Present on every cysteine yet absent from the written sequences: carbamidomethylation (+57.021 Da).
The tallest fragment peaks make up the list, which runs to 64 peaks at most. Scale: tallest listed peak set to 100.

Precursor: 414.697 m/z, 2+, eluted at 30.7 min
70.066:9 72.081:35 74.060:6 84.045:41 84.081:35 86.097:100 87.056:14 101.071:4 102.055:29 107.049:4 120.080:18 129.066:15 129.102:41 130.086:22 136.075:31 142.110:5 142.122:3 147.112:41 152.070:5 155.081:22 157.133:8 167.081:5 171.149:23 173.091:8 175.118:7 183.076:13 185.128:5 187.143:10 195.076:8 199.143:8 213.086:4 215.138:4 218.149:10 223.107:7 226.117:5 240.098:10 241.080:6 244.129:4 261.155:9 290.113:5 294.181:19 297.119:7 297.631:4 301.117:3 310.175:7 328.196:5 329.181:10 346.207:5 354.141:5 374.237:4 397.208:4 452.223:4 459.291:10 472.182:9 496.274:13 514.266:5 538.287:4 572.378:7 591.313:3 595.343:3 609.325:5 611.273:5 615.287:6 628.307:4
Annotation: y1 = 147.112, y2 = 294.181, y4 = 514.266, y5 = 628.307, y1-H2O = 129.102, y1-NH3 = 130.086, y5-NH3 = 611.273, b2-H2O = 183.076, b3-H2O = 297.119, b4-H2O = 354.141, a1 = 102.055, a2 = 173.091, imm(E-H2O) = 84.045, imm(K-NH3) = 84.081, imm(N) = 87.056, imm(F) = 120.080, imm(Y) = 136.075
Best match: EANGYFK - fairly high, 95%
Chemical formula: C38H53N9O12
Monoisotopic mass: 827.3814 Da
Protein: Cys-Gly metallodipeptidase DUG1 (DUG1, P43616)
Taxon: Saccharomyces cerevisiae
Precursor neutral mass: 827.379 Da
Order not fixed by the main ion series: E1-A2, G4-Y5

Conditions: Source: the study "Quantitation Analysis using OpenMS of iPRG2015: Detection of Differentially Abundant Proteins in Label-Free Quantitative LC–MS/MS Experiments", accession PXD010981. Species of origin: Saccharomyces cerevisiae. The sample: strain: S288c (ATCC 204508); material: tryptic digest of whole cells with spiked-in protein digests; spike-in mixture: sample 1. Enzyme: trypsin. The mass spectrometer used was Q Exactive, with HCD as the fragmentation method.